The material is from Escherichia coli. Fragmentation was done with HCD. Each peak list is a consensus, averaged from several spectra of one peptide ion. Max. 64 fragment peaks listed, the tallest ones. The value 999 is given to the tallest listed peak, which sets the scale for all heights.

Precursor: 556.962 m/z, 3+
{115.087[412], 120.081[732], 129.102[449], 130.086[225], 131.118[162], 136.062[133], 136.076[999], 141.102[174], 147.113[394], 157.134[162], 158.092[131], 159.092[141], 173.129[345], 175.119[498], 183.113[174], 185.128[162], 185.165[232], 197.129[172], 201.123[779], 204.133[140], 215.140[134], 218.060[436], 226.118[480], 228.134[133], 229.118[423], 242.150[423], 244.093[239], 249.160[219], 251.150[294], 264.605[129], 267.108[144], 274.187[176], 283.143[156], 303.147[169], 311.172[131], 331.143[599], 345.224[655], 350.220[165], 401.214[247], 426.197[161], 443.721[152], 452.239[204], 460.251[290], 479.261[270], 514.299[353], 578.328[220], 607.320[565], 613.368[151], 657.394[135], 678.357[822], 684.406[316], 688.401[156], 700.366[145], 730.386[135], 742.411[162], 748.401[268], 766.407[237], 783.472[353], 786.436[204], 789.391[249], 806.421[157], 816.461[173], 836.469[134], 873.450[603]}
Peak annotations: F immonium = 120.081, y1-NH3 = 158.092, y1 = 175.119, a2 = 185.165, y3 = 345.224, b3 = 350.220, y8-NH3++ = 443.721, y8++ = 452.239, y4 = 460.251, b4 = 479.261, b5 = 578.328, y5 = 607.320, y6 = 678.357, b7-H2O = 748.401, b7 = 766.407, y7-NH3 = 789.391, y7 = 806.421
Match: LVHEVTSPQAFDGLR
Confidence: 99%
Elemental formula: C74H117N21O23; Monoisotopic mass: 1667.8631 Da; Cleavages seen: 10 of 14; Species: Escherichia coli